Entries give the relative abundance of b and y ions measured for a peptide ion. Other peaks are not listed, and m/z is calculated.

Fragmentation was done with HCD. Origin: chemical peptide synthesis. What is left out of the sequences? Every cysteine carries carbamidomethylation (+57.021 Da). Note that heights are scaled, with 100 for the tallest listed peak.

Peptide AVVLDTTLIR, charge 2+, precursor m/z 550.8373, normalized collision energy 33
```
1) peak 171.113 / 81 b2
2) peak 175.119 / 17 y1
3) peak 270.181 / 44 b3
4) peak 288.203 / 5 y2
5) peak 383.265 / 2 b4
6) peak 401.287 / 12 y3
7) peak 416.250 / 1 y7^2+
8) peak 465.785 / 2 y8^2+
9) peak 498.292 / 2 b5
10) peak 502.335 / 22 y4
11) peak 603.382 / 72 y5
12) peak 700.388 / 5 b7
13) peak 718.409 / 81 y6
14) peak 813.472 / 5 b8
15) peak 831.493 / 100 y7
16) peak 930.562 / 80 y8
```

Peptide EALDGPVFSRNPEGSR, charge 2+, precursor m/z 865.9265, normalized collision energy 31
```
1) peak 175.119 / 3 y1
2) peak 201.087 / 1 b2
3) peak 319.172 / 5 y3
4) peak 545.268 / 3 y5
5) peak 623.320 / 1 y11^2+
6) peak 651.831 / 100 y12^2+
7) peak 659.311 / 2 y6
8) peak 709.345 / 1 y13^2+
9) peak 801.405 / 5 y15^2+
10) peak 1186.585 / 1 b11
11) peak 1412.680 / 1 b13
```

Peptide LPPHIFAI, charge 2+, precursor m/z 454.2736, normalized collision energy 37
```
1) peak 132.102 / 69 y1
2) peak 203.139 / 34 y2
3) peak 211.144 / 21 b2
4) peak 223.132 / 5 b4^2+
5) peak 308.197 / 3 b3
6) peak 349.205 / 11 y6^2+
7) peak 350.207 / 5 y3
8) peak 353.208 / 2 b6^2+
9) peak 445.256 / 100 b4
10) peak 558.340 / 14 b5
11) peak 600.350 / 11 y5
12) peak 697.403 / 11 y6
13) peak 705.408 / 5 b6
14) peak 776.445 / 5 b7
15) peak 794.456 / 22 y7
```

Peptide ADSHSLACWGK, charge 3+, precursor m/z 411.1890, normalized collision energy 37
```
1) peak 147.113 / 59 y1
2) peak 187.071 / 16 b2
3) peak 204.134 / 100 y2
4) peak 249.601 / 2 b5^2+
5) peak 390.214 / 81 y3
6) peak 411.162 / 9 b4
7) peak 479.732 / 7 y8^2+
8) peak 498.194 / 18 b5
9) peak 550.244 / 44 y4
10) peak 611.278 / 29 b6
11) peak 621.281 / 32 y5
12) peak 682.315 / 2 b7
13) peak 734.365 / 15 y6
14) peak 821.397 / 35 y7
```

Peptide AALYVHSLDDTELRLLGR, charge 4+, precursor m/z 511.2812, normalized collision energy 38
```
1) peak 143.081 / 19 b2
2) peak 175.119 / 23 y1
3) peak 232.140 / 6 y2
4) peak 345.224 / 6 y3
5) peak 364.250 / 36 y6^2+
6) peak 458.309 / 8 y4
7) peak 479.296 / 53 y8^2+
8) peak 508.942 / 28 y13^3+
9) peak 536.809 / 35 y9^2+
10) peak 541.965 / 2 y14^3+
11) peak 594.323 / 16 y10^2+
12) peak 650.865 / 24 y11^2+
13) peak 694.381 / 100 y12^2+
14) peak 727.494 / 2 y6
15) peak 762.910 / 47 y13^2+
16) peak 812.444 / 15 y14^2+
```

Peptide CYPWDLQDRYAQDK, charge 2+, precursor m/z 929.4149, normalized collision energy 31
```
1) peak 147.113 / 2 y1
2) peak 262.140 / 9 y2
3) peak 324.101 / 13 b2
4) peak 390.198 / 2 y3
5) peak 421.154 / 2 b3
6) peak 461.235 / 2 y4
7) peak 607.233 / 1 b4
8) peak 719.341 / 6 y11^2+
9) peak 722.260 / 2 b5
10) peak 767.868 / 100 y12^2+
11) peak 780.400 / 9 y6
12) peak 849.400 / 7 y13^2+
13) peak 856.362 / 1 b13^2+
14) peak 895.427 / 4 y7
15) peak 1023.485 / 7 y8
16) peak 1136.569 / 12 y9
17) peak 1234.531 / 2 b9
18) peak 1251.596 / 13 y10
19) peak 1437.676 / 2 y11
20) peak 1534.729 / 23 y12
21) peak 1596.690 / 2 b12
```

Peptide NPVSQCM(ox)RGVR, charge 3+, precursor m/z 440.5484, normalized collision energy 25
```
1) peak 175.119 / 3 y1
2) peak 212.103 / 8 b2
3) peak 311.171 / 10 b3
4) peak 317.676 / 4 y5^2+
5) peak 397.692 / 25 y6^2+
6) peak 398.203 / 13 b4
7) peak 461.721 / 38 y7^2+
8) peak 505.237 / 100 y8^2+
9) peak 554.771 / 41 y9^2+
10) peak 603.298 / 17 y10^2+
```

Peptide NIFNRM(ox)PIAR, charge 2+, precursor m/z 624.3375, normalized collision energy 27
```
1) peak 175.119 / 100 y1
2) peak 228.134 / 31 b2
3) peak 246.156 / 8 y2
4) peak 375.203 / 8 b3
5) peak 456.293 / 16 y4
6) peak 603.328 / 28 y5
7) peak 645.347 / 11 b5
8) peak 792.382 / 15 b6
9) peak 1073.556 / 35 b9
```

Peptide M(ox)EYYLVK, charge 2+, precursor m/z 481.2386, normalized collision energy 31
```
1) peak 147.113 / 100 y1
2) peak 246.181 / 61 y2
3) peak 277.085 / 25 b2
4) peak 343.200 / 4 y5^2+
5) peak 359.265 / 39 y3
6) peak 440.149 / 24 b3
7) peak 522.329 / 55 y4
8) peak 603.212 / 10 b4
9) peak 685.392 / 66 y5
10) peak 716.296 / 4 b5
11) peak 814.435 / 26 y6
```